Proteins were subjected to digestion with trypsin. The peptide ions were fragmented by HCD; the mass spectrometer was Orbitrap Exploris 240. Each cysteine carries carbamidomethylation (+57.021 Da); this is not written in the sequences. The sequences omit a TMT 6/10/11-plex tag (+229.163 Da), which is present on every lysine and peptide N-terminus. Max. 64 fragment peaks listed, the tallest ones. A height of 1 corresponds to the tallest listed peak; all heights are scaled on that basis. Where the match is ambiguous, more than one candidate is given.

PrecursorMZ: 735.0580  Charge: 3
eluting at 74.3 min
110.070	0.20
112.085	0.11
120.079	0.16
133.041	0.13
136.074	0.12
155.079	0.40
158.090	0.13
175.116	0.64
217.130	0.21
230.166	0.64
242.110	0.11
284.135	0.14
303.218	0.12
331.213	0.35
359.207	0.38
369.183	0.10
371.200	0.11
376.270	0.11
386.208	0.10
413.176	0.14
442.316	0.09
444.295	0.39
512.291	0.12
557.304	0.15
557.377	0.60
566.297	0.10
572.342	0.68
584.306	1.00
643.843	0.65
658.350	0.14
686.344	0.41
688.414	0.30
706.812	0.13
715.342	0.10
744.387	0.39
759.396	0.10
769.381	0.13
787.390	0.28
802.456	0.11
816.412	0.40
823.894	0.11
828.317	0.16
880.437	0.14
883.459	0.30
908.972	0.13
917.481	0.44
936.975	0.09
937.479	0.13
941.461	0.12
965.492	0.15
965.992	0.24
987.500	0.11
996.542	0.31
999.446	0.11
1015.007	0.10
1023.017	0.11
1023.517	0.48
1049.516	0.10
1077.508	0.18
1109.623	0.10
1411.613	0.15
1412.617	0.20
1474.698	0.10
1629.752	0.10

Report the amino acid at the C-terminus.
R = arginine.

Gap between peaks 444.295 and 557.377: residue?
They sit 113.082 apart, and that matches leucine or isoleucine (L/I) (residue mass 113.084).

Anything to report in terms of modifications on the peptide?
None.

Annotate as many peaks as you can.
y1 +R (175.12), y5 (572.34), y7 +GD (744.39), y11++ (643.84), y14++ +MND (823.89), y15++ +I (880.44), y16++ +I (936.98), b1 +T (331.21), b2 +I (444.30), b3 +I (557.38), b4 +M (688.41), b5 +N (802.46), b6 +D (917.48), b7 +C (1077.51), b12++ (816.41), b15++ +LAN (965.49), y1-NH3 (158.09), y3-NH3 (371.20), y8-NH3 (883.46), y9-NH3 (996.54), y10-NH3 (1109.62), y14-NH3 (1629.75), a1 (303.22), a7 (1049.52), R-NH3 immonium (112.09), C(cam) immonium (133.04), cleaved tag (230.17), y16++ 13C (937.48), b15++ 13C (965.99)

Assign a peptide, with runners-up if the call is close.
TIIMNDCIIRGDLANVR
Confidence: 99%

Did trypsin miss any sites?
Missed after R10; count 1.

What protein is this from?
Dynactin subunit 5 (Dctn5, Q9QZB9), residues 40 to 56.

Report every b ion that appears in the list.
b1, b2, b3, b4, b5, b6, b7, b12 and b15.